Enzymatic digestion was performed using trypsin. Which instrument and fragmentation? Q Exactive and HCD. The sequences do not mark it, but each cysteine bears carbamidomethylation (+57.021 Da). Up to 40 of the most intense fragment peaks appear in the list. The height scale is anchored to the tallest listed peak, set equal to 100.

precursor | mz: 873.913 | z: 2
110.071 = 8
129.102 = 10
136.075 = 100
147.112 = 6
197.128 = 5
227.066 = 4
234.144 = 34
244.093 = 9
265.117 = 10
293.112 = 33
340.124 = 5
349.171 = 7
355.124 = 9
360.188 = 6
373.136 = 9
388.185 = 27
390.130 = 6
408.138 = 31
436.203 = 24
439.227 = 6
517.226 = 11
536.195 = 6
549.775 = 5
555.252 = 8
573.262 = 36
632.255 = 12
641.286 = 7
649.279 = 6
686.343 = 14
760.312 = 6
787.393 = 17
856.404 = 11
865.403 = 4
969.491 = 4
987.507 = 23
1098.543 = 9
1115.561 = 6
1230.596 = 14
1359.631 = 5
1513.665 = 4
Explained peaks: {"147.112": "y1", "234.144": "y2", "349.171": "y3", "436.203": "y4", "573.262": "y5", "686.343": "y6", "787.393": "y7", "987.507": "y9", "1115.561": "y10", "1230.596": "y11", "1359.631": "y12", "388.185": "b3", "517.226": "b4", "632.255": "b5", "760.312": "b6", "1513.665": "b13", "129.102": "y1-H2O", "555.252": "y5-H2O", "969.491": "y9-H2O", "1098.543": "y10-NH3", "549.775": "y10-NH3^2", "197.128": "a2", "360.188": "a3", "865.403": "precursor-NH3^2", "244.093": "internal DQ", "265.117": "internal YE-CO", "293.112": "internal YE", "340.124": "internal HSD", "355.124": "internal EDQ-H2O", "373.136": "internal EDQ", "390.130": "internal YED-H2O", "408.138": "internal YED", "439.227": "internal STLH", "536.195": "internal YEDQ", "110.071": "immonium H", "136.075": "immonium Y"}
Peptide call: (pyro)-QIYEDQLSTLHSDSK
Reliability: very high
Monoisotopic mass: 1745.8108 Da; Share of listed intensity explained: 95%; Backbone bonds with an ion: 11 of 14; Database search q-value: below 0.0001; Observed mass: 1745.811 Da